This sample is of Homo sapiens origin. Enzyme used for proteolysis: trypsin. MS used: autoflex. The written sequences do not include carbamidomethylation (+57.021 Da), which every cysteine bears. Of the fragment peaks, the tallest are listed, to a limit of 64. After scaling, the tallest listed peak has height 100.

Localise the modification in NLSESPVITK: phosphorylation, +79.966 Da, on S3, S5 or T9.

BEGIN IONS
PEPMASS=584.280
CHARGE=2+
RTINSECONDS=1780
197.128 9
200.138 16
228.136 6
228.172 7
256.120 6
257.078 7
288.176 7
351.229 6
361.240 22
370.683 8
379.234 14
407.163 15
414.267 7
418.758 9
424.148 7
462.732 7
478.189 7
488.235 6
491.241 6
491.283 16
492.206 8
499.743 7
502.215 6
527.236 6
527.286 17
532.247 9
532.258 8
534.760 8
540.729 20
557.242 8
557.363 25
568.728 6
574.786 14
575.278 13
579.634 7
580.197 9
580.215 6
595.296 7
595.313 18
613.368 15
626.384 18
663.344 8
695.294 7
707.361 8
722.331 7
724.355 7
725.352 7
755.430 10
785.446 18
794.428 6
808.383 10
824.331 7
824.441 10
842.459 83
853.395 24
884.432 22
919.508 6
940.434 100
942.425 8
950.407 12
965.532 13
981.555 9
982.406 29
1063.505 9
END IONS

For y6 at 724.355 and y7 at 853.395, S5 gives a match and placement on S3 gives none. The signal assigned to y3 at 361.240 and y5 at 557.363 is compatible with S5 and not with T9. The modification is assigned to S5: NLSES(ph)PVITK.

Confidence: 0.99
Annotation: 200.138 = a2; 228.136 = b2; 361.240 = y3; 557.363 = y5; 575.278 = precursor-H2O++; 626.384 = y6-H3PO4; 724.355 = y6; 755.430 = y7-H3PO4; 842.459 = y8-H3PO4; 853.395 = y7; 940.434 = y8